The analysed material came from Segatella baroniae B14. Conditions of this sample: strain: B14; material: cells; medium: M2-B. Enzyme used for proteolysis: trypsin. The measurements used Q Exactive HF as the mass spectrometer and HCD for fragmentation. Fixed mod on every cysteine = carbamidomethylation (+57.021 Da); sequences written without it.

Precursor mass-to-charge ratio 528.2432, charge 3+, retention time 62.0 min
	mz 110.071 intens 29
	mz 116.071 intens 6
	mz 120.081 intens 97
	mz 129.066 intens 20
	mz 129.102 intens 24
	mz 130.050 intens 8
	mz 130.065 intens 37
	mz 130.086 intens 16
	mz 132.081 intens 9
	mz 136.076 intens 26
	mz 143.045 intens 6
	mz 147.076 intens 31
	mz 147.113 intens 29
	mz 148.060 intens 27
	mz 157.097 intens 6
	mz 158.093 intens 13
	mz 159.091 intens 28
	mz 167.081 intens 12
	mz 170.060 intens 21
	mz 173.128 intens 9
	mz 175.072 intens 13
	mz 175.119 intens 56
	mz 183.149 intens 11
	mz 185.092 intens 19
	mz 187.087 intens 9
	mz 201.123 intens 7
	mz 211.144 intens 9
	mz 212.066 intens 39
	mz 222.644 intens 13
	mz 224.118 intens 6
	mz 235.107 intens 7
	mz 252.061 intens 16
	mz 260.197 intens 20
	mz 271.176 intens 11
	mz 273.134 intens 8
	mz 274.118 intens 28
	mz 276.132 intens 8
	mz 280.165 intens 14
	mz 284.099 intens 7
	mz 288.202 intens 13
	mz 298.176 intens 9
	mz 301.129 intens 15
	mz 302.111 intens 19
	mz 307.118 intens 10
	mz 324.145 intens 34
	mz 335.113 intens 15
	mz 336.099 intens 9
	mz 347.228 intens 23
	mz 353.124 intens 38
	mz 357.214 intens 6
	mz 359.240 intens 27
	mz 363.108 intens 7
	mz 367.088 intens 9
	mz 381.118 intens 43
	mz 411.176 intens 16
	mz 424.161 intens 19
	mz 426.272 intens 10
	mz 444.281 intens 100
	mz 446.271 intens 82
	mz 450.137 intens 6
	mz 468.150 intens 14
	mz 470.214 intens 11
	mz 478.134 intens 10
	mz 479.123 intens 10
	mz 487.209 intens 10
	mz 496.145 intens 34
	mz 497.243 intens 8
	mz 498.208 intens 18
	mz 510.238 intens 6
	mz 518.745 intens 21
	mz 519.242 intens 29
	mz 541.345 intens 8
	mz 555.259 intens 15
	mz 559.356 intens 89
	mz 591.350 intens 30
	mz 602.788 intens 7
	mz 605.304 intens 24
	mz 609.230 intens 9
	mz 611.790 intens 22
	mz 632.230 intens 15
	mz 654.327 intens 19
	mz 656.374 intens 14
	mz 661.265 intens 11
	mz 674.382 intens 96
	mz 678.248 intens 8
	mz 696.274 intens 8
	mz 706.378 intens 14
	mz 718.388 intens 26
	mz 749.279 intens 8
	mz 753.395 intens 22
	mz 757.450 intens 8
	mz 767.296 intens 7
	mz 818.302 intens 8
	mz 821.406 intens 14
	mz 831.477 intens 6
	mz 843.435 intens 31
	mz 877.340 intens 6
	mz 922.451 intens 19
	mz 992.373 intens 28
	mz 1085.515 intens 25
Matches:
  SSWHYTDDFPSIK 99%
Mods: none | Chemical formula: C73H99N17O23 | Error: -1.4 ppm | Protein: Alpha-glucosidase (susB, D8DXY7) | Protein positions: 324-336 | Taxon: Segatella baroniae | Observed mass: 1581.708 Da
Marked peaks: {"imm. H": 110.071, "imm. F": 120.081, "y1-18": 129.102, "y1-17": 130.086, "imm. Y": 136.076, "a2": 147.076, "y1": 147.113, "imm. W": 159.091, "b2": 175.072, "y4^2": 222.644, "y2": 260.197, "int PSI-18": 280.165, "int PSI": 298.176, "y3": 347.228, "int SWH": 411.176, "y4-18": 426.272, "y4": 444.281, "a4": 470.214, "int WHY": 487.209, "b4": 498.208, "y5": 591.350, "y10-18^2": 602.788, "y10^2": 611.790, "y6": 706.378, "y7": 821.406, "b7": 877.340, "y8": 922.451, "b8": 992.373, "y9": 1085.515}